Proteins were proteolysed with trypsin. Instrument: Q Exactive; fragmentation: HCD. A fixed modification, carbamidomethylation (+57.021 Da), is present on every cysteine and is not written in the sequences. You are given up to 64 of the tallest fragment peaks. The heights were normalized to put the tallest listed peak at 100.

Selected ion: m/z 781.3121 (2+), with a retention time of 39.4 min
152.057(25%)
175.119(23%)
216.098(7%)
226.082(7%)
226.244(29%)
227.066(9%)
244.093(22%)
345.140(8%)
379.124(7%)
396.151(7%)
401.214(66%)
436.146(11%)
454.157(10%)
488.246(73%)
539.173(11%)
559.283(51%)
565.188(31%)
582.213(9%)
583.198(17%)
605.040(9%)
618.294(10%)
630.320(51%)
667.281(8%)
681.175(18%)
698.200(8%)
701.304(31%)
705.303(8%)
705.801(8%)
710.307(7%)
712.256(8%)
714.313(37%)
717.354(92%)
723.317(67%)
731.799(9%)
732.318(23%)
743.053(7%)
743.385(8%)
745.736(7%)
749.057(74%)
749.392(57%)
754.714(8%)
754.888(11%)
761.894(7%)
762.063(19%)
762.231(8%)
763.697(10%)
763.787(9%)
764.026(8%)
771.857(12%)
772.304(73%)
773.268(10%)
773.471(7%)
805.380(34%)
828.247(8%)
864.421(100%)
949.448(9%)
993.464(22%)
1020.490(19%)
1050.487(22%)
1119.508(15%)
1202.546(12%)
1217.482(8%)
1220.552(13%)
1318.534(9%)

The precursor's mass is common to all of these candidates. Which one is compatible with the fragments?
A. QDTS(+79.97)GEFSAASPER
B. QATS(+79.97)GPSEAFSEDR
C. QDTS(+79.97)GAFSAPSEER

A fits best.

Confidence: 0.99
Fragment matches: y_1 = 175.119, y_3 = 401.214, y_4 = 488.246, y_5 = 559.283, y_6 = 630.320, y_7 = 717.354, y_8 = 864.421, y_9 = 993.464, y_10 = 1050.487, y_11 = 1217.482, y_12 = 1318.534, b_2 = 244.093, b_3 = 345.140, b_6 = 698.200, y_11-H3PO4 = 1119.508, y_12-H3PO4 = 1220.552, b_2-H2O = 226.082, b_2-NH3 = 227.066, b_6-NH3 = 681.175, b_7-NH3 = 828.247, a_2 = 216.098, prec-H3PO4²⁺ = 732.318, prec-H2O²⁺ = 772.304